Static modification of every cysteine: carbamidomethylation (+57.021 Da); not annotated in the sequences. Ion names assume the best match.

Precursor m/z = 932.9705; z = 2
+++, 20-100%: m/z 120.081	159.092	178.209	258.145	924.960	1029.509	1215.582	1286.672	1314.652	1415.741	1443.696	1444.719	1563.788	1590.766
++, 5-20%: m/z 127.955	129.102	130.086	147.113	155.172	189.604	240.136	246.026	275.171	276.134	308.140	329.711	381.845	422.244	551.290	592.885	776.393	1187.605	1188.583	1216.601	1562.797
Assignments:
120.081 → imm(F)
129.102 → y1-H2O+
130.086 → y1-NH3+
147.113 → y1+
159.092 → imm(W)
258.145 → y2-NH3+
275.171 → y2+
276.134 → QF internal
422.244 → y3+
551.290 → y4+
1029.509 → b9+
1215.582 → b10+
1314.652 → b11+
1443.696 → b12+
1590.766 → b13+
Best candidate: RVPNQFTEGWVEFQK
Estimated confidence: high, 90%
Mass error: -0.2 ppm | Backbone bonds with an ion: 6 of 14 | Residues whose order the peaks leave open: R1-G9

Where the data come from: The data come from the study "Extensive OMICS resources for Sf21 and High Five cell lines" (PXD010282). Species listed for the study: Spodoptera frugiperda and Trichoplusia ni. Experimental condition: strain: High Five; material: cells; extract: tryptic peptides, high pH reversed-phase prefractionated; method: MaxQuant Andromeda peak list, HCD FTMS. The peptides result from digestion with trypsin. The software merged each recognised isotope cluster into one peak at charge 1.